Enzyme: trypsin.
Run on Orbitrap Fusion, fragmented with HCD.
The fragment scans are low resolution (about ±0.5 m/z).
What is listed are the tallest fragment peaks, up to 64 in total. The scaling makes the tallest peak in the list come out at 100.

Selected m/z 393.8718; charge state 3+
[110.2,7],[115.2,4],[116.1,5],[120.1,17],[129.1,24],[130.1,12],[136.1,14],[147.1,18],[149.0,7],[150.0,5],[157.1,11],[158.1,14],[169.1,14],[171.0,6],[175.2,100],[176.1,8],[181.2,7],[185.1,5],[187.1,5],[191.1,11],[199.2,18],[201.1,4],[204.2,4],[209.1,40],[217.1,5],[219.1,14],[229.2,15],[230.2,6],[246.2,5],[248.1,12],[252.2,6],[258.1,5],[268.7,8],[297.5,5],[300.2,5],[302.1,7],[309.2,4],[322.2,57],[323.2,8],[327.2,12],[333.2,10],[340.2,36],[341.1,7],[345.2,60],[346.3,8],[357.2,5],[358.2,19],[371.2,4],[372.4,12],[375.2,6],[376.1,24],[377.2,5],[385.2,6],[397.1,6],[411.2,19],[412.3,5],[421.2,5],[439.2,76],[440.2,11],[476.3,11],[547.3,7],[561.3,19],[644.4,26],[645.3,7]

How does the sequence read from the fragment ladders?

The neutral mass calculated from the precursor m/z 393.8718 and charge 3+ is 1178.594 Da.

y ladder as read from the C-terminus, with water plus a proton (19.018) as the base:
y1 147.1: +128.1 = K/Q
y2 248.1: +101.0 = T
y3 345.2: +97.1 = P
y4 476.3: +131.1 = M
y5 547.3: +71.0 = A
y6 644.4: +97.1 = P
Whole peptide (MH+) minus the last y ion: 535.2 = a gap, not read here

b ladder, starting at 1.007 for a proton, read from the N-terminus:
b2 209.1: +208.1 = possibly A + H
b3 340.2: +131.1 = M
b4 439.2: +99.0 = V

Given the precursor mass, the b ion at 439.2 and the y ion at 644.4 break bonds that are 97.0 apart: P

Result: <208.1>MVPPAMPT(K/Q), incomplete where a mass is shown.

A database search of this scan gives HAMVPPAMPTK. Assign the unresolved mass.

HA accounts for the 208.1 gap (calc. 208.096).
Calculated mass 1178.594 Da; observed 1178.594 Da.

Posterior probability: 0.99
What each peak is: 129.1 y1-H2O, 147.1 y1, 181.2 a2, 191.1 b2-H2O, 209.1 b2, 248.1 y2, 268.7 b5 2+, 322.2 b3-H2O or y6 2+, 327.2 y3-H2O, 340.2 b3, 345.2 y3, 371.2 y7 2+, 411.2 a4, 439.2 b4, 440.2 b4 isotope, 476.3 y4, 547.3 y5, 644.4 y6, 645.3 y6 isotope